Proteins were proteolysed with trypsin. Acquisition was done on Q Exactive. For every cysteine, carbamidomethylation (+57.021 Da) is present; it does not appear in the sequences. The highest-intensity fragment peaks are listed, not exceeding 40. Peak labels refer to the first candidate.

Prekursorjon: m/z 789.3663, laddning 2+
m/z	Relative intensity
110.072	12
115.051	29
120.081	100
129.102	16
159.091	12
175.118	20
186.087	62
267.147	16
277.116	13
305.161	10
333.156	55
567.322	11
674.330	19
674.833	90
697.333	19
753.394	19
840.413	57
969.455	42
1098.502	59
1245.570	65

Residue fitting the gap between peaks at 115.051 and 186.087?
Gap of 71.036 observed, consistent with residue mass 71.037 for alanine (A).

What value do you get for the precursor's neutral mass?
Neutral mass: 1576.718 Da; formula: (m/z − 1.00728) × 2.

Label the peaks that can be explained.
y1 +R 175.12, y4 +TYK 567.32, y6 +GE 753.39, y7 +S 840.41, y8 +E 969.46, y9 +E 1098.50, y10 +F 1245.57, b1 +[Carbamyl]-A 115.05, b2 +A 186.09, b3 +F 333.16, a3 305.16, int(FE) 277.12, imm(F) 120.08

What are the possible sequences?
[Carbamyl]-AAFFEESGETYKR, probability 85%; something else, probability 15%

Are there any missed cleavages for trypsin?
1, on the C-terminal side of K12.

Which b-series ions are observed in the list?
b1, b2 and b3.